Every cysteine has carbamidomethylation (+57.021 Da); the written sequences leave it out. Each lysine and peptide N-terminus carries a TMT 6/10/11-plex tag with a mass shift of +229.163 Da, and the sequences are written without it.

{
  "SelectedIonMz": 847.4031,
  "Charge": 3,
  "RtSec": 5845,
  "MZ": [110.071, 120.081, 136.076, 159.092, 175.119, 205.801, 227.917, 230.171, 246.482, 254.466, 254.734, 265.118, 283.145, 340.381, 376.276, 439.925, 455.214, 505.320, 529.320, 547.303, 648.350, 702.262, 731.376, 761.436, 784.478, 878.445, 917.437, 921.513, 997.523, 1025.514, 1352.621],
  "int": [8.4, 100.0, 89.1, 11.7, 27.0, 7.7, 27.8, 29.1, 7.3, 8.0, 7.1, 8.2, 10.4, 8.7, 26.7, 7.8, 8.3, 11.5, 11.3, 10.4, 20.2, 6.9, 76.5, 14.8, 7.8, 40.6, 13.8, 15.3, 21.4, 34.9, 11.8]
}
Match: GIESDFFYEDMESLTQMLR - 99%
Modified residues: only the fixed ones | Molecular formula: C109[13C]4H171N24[15N]O37S2 | Calculated monoisotopic mass: 2539.1814 Da | Explained intensity: 71% | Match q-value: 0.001 | Order taken from the database: G1-E3, S4-D5, E9-S13, Q16-L18
Identified fragments:
120.081 imm(F)
136.076 imm(Y)
175.119 y_1
230.171 tag ion
529.320 b_3
547.303 y_4
648.350 y_5
731.376 b_5
761.436 y_6
878.445 b_6
997.523 a_7
1025.514 b_7
1352.621 y_11

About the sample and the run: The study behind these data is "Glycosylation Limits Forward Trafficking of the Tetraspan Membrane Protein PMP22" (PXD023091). Species: Homo sapiens. Conditions of this sample: strain: HEK293; material: cell lysate; treatment: anti-myc co-immunoprecipitation (PMP22 bait); extract: anti-myc immunoprecipitate; method: TMT 6-plex, MudPIT LC-MS/MS. The peptides result from digestion with trypsin. Which fragmentation method? HCD.